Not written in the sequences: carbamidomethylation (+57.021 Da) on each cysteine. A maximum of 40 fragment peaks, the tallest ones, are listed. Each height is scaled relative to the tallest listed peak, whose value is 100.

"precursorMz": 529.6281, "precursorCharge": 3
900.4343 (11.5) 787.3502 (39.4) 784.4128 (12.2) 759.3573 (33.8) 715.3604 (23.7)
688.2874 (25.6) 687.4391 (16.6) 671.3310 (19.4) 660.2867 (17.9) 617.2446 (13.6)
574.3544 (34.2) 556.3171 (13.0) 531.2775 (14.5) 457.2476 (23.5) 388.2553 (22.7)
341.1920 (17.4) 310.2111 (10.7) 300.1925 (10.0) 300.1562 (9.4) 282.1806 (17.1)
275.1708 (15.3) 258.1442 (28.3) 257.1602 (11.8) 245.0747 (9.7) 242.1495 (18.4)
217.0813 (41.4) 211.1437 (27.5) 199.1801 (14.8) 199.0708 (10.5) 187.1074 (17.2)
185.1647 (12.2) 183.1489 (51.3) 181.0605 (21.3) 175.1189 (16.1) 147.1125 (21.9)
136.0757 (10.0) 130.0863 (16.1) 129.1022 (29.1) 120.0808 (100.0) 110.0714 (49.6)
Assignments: 147.1125 [y1 +K], 275.1708 [y2 +Q], 388.2553 [y3 +L], 574.3544 [y5 +SV], 687.4391 [y6 +I], 617.2446 [b4], 688.2874 [b5 +A], 787.3502 [b6 +V], 900.4343 [b7 +I], 129.1022 [y1-H2O], 130.0863 [y1-NH3], 257.1602 [y2-H2O], 258.1442 [y2-NH3], 660.2867 [a5], 759.3573 [a6], 187.1074 [SV internal], 242.1495 [LQ internal], 282.1806 [ISV-H2O internal], 300.1925 [ISV internal], 110.0714 [immonium H], 120.0808 [immonium F]
Candidates:
1. FNW(diox)HAVIISVLQK 0.85
Modified residues: dioxidation on W3
Monoisotopic mass: 1585.8617 Da
Precursor error: +0.5 ppm
Matched intensity: 61%
Cleavages seen: 8 of 12

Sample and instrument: The study's record names Spodoptera frugiperda and Trichoplusia ni. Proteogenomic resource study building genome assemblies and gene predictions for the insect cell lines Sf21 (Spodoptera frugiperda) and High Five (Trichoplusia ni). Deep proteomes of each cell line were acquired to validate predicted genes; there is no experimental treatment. Experimental condition: strain: Sf21; material: cells; extract: tryptic peptides, high pH reversed-phase prefractionated; method: MaxQuant Andromeda peak list, HCD FTMS. The proteins had been digested by trypsin. The software merged each recognised isotope cluster into one peak at charge 1.